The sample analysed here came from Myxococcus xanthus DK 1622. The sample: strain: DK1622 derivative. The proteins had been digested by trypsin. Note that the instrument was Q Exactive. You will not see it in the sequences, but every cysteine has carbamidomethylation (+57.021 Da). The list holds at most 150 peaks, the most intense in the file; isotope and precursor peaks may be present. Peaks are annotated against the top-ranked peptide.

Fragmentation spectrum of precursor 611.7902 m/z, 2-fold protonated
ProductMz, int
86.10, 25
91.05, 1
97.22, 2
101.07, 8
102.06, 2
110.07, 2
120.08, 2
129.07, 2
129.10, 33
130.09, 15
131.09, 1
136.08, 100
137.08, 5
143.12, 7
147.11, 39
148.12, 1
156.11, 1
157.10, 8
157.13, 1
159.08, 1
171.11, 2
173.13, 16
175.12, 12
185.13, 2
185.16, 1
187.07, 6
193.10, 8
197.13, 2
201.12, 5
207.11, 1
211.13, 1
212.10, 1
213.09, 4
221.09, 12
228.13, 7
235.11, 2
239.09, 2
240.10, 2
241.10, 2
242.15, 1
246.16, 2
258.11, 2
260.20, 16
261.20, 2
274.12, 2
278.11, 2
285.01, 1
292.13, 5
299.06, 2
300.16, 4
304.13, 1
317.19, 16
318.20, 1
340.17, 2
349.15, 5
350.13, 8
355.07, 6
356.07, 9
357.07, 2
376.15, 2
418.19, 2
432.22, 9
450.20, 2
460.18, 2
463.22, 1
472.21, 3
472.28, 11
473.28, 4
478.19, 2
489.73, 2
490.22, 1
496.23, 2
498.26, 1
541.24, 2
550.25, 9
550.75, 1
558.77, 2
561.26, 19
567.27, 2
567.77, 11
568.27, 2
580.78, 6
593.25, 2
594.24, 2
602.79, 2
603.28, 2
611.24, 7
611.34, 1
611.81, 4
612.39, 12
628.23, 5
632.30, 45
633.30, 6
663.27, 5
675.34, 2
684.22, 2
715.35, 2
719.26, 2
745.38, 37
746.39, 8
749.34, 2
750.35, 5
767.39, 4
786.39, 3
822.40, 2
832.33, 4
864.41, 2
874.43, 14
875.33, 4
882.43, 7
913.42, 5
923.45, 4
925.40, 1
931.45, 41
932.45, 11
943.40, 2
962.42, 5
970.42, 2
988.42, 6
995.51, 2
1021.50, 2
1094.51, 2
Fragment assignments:
86.10	imm. L/I
101.07	a2
102.06	imm. E
129.07	b2
136.08	imm. Y
137.08	imm. Y isotope
157.13	int LA-CO
159.08	int GE-CO
175.12	y1
185.13	int LA
187.07	int GE
193.10	int GY-CO
221.09	int GY
246.16	y2
258.11	int DAA
274.12	b3-H2O
278.11	int GYG
292.13	b3
300.16	int GEL
317.19	y3
318.20	y3 isotope
349.15	b4
350.13	int YGE
432.22	y4
460.18	b5-H2O
463.22	int YGEL
561.26	y5
567.27	y11-H2O^2
603.28	precursor-NH3^2
632.30	y6
745.38	y7
746.39	y7 isotope
874.43	y8
931.45	y9
932.45	y9 isotope
1094.51	y10
Possible identities: {"AGYGELAEDAAR": 0.99}
Formula: C51H79N15O20
Calculated monoisotopic mass: 1221.5626 Da
Precursor mass error: +2.7 ppm
Bonds covered: 10 of 11
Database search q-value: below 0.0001
Observed mass: 1221.566 Da
Residues the ladder does not order: A1-G2